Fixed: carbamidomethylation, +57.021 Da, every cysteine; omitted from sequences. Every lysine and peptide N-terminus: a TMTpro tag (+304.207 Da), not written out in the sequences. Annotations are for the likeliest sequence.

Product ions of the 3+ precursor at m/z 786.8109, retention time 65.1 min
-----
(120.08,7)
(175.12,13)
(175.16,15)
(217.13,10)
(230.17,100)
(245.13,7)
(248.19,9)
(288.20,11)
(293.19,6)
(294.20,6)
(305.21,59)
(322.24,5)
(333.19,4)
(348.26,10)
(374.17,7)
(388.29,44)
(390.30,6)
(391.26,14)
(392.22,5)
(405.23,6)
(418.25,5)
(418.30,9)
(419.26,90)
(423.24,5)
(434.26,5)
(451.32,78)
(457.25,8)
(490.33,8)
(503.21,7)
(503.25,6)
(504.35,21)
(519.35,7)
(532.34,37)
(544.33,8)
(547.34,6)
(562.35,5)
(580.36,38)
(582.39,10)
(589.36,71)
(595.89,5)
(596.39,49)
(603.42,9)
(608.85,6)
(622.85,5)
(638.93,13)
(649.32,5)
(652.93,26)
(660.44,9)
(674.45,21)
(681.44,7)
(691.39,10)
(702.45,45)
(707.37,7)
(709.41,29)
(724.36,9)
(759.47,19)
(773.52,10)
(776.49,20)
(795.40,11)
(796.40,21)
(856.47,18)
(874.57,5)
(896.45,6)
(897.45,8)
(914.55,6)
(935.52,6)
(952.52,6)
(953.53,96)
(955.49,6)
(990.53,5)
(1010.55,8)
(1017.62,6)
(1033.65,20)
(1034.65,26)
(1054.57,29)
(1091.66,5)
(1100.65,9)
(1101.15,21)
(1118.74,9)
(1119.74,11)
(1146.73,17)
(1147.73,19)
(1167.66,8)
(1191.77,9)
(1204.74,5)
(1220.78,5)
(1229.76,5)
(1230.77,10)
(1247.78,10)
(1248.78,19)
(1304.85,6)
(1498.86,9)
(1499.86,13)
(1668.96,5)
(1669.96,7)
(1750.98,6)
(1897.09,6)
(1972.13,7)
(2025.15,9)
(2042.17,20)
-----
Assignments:
451.32: y1
580.36: y2
709.41: y3
856.47: y4
953.53: y5
1054.57: y6
1167.66: y7
419.26: b1
532.34: b2
589.36: b3
702.45: b4
759.47: b5
1191.77: b6
596.39: b6 2+
1304.85: b7
652.93: b7 2+
562.35: y2-H2O
691.39: y3-H2O
935.52: y5-H2O
391.26: a1
504.35: a2
674.45: a4
217.13: internal-PF-CO
245.13: internal-PF
374.17: internal-PFE
490.33: internal-GK
503.21: internal-PFEE
603.42: internal-IGK
660.44: internal-GIGK
120.08: immonium F
305.21: intact tag
Suggested sequence: NLGIGKITPFEEK (confidence 0.99)
Formula: C90[13C]21H183N19[15N]6O29
Mass error: -1.3 ppm
Cleavages seen: 12 of 12
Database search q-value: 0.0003
Neutral mass: 2357.411 Da
Residues the ladder does not order: none

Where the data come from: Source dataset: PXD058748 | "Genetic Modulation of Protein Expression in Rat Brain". Origin (species): Rattus norvegicus. Sample details: material: whole brain. Proteins were digested with trypsin. Instrument = Orbitrap Fusion; fragmentation = HCD.